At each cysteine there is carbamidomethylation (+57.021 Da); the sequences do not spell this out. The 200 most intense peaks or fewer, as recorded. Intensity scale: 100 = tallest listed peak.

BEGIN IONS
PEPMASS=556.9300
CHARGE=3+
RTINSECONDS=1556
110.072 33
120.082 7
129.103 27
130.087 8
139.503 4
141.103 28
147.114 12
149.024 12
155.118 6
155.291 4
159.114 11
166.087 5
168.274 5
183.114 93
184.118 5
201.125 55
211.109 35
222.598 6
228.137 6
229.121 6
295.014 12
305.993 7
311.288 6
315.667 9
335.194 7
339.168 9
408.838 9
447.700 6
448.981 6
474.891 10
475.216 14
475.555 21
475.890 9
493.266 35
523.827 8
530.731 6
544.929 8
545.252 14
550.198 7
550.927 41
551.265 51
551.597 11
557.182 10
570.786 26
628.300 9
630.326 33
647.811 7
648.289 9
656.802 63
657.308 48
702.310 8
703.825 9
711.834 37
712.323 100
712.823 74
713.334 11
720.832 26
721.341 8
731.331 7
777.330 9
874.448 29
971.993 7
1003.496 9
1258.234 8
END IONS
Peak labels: 147.114 = y1 +K, 335.194 = y3 +ST, 493.266 = y5 +SA, 630.326 = y6 +H, 315.667 = y6²⁺, 874.448 = y8 +MI, 1003.496 = y9 +E, 570.786 = y10²⁺ +H, 628.300 = y11²⁺ +D, 656.802 = y12²⁺ +G, 720.832 = y13²⁺ +Q, 229.121 = b2 +[+42.0106]-SV, 129.103 = y1-H2O, 130.087 = y1-NH3, 647.811 = y12-H2O²⁺, 648.289 = y12-NH3²⁺, 711.834 = y13-H2O²⁺, 712.323 = y13-NH3²⁺, 211.109 = b2-H2O, 339.168 = b3-H2O, 777.330 = b7-H2O, 702.310 = b13-H2O²⁺, 201.125 = a2, 550.927 = parent-H2O³⁺, 551.265 = parent-NH3³⁺, 228.137 = int. VQ, 110.072 = Imm-H, 551.597 = parent-NH3³⁺ M+1, 657.308 = y12²⁺ M+1, 712.823 = y13-NH3²⁺ M+1
Best hit: [+42.0106]-SVQGDHEMIHSASTK
Reliability: very high, 99%
Modifications: acetylation on the N-terminus | Calculated monoisotopic mass: 1667.7573 Da | Share of listed intensity explained: 68% | Bond coverage: 10 of 14 | Protein match: 7-alpha-hydroxycholest-4-en-3-one 12-alpha-hydroxylase (CYP8B1, Q9UNU6) | Protein's organism: Homo sapiens | Observed mass: 1667.768 Da | Order not shown by the fragments: S1-V2, M8-I9, S11-A12, S13-T14

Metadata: The sample analysed here came from Homo sapiens. Cleavage enzyme: trypsin. The fragments were produced by HCD.